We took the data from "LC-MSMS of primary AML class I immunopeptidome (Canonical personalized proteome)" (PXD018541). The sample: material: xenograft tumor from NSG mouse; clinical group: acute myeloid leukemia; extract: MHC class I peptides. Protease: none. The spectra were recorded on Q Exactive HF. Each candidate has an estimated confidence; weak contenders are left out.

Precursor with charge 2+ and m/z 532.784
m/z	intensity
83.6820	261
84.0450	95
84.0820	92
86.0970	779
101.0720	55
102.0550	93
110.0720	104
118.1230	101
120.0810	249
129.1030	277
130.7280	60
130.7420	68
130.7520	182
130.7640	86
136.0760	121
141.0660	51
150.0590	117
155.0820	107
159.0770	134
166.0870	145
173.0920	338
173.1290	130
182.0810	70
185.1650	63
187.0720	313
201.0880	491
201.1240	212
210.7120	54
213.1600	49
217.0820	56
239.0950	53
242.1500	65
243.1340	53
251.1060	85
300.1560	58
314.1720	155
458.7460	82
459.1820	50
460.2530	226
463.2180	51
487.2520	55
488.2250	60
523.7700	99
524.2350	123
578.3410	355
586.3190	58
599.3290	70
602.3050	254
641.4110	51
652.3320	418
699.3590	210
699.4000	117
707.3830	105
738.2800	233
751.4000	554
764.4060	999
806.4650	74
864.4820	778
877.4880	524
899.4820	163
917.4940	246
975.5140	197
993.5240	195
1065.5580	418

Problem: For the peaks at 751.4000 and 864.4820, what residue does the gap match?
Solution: Gap of 113.0820 observed, consistent with residue mass 113.0841 for leucine or isoleucine (L/I).

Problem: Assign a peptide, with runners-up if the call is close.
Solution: AEIVKKDDF
How sure: 99%

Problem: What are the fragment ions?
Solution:
mz,ion
84.05,Imm-E-18
84.08,Imm-K-17
86.10,Imm-L/I
102.06,Imm-E
120.08,Imm-F
166.09,y1
173.09,a2
201.09,b2
314.17,b3
487.25,internal-KKDD
524.24,y4
652.33,y5
751.40,y6
864.48,y7
899.48,b8
975.51,y8-18
993.52,y8

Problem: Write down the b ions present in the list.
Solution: b2, b3 and b8.

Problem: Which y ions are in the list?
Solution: y1, y4, y5, y6, y7 and y8.

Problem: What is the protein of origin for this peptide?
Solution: V-type proton ATPase subunit C 1 (ATP6V1C1, P21283), residues 167 to 175.